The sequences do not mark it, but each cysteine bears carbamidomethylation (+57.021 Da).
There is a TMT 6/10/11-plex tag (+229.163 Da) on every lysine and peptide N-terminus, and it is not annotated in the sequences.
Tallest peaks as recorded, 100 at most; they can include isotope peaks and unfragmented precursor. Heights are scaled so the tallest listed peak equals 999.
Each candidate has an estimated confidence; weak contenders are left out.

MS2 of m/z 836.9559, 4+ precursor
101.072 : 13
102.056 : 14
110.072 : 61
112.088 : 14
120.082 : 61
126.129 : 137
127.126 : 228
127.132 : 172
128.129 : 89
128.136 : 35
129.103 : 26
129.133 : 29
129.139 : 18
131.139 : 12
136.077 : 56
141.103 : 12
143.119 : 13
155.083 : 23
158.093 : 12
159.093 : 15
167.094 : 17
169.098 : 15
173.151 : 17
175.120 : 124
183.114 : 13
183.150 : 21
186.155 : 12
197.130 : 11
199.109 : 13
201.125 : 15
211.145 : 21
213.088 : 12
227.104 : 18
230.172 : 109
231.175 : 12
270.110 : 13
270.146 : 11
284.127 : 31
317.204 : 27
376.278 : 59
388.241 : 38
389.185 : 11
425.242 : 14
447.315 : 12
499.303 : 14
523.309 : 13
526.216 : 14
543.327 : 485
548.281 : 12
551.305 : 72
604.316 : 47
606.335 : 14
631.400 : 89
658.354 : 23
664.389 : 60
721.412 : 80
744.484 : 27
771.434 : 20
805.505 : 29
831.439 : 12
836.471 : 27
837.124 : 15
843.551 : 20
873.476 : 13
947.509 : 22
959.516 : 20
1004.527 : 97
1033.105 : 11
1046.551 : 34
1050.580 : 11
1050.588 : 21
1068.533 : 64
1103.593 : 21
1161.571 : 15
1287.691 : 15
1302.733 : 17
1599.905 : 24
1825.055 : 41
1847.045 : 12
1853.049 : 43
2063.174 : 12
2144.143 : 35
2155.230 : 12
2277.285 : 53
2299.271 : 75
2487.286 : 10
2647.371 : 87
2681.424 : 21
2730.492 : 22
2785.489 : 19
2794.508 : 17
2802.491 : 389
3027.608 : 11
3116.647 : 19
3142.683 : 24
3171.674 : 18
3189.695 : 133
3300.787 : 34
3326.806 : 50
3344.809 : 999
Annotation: y1 +R (175.120) | y5 (543.327) | y6 +D (658.354) | y7 +I (771.434) | y9 +ST (959.516) | y10 +S (1046.551) | y27 (2681.424) | y28 +L (2794.508) | b1 +S (317.204) | b2 +A (388.241) | b3 +Y (551.305) | b4 +L (664.389) | b5 +G (721.412) | b7 +PE (947.509) | b8 +G (1004.527) | b9 +V (1103.593) | b14 (1599.905) | b17 +PGV (1853.049) | b19 +PL (2063.174) | b21 +VD[+21.9819] (2299.271) | b24(2+) +SST (1287.691) | b26 +ID (2802.491) | y1-NH3 (158.093) | b26-NH3 (2785.489) | a3 (523.309) | a17 (1825.055) | p (3344.809) | PA-CO internal (141.103) | GP internal (155.083) | PA internal (169.098) | TV-H2O internal (183.114) | PL-CO internal (183.150) | VP internal (197.130) | PE-CO internal (199.109) | TV internal (201.125) | PL internal (211.145) | DP internal (213.088) | PE internal (227.104) | PAT internal (270.146) | GPE internal (284.127) | E immonium (102.056) | R-NH3 immonium (112.088) | Y immonium (136.077) | tag ion (230.172) | reporter ion (126.129) | reporter ion (127.126) | reporter ion (127.132) | reporter ion (128.129) | reporter ion (128.136) | reporter ion (129.133) | reporter ion (129.139) | reporter ion (131.139) | tag ion 13C (231.175)
Suggested sequence: SAYLGPEGVLAGVRPGVPLVDSSTIDPATVR and a sodium ion in place of a proton (+21.982 Da), position not fixed by the fragments
ID confidence: 0.90
Not ruled out: none
Protein: 3-hydroxyisobutyrate dehydrogenase (mmsB, Q0K1Z3)
Protein positions: 72-102
Protein's organism: Cupriavidus necator

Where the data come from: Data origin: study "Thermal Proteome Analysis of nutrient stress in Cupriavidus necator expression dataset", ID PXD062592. In terms of species, the sample is from Cupriavidus necator H16. The sample: strain: H16; material: cells. Peptides were generated by digestion with trypsin. MS/MS acquired on Q Exactive. Peaks come from MaxQuant's processed lists, in which most multiply charged fragments are given as 1+.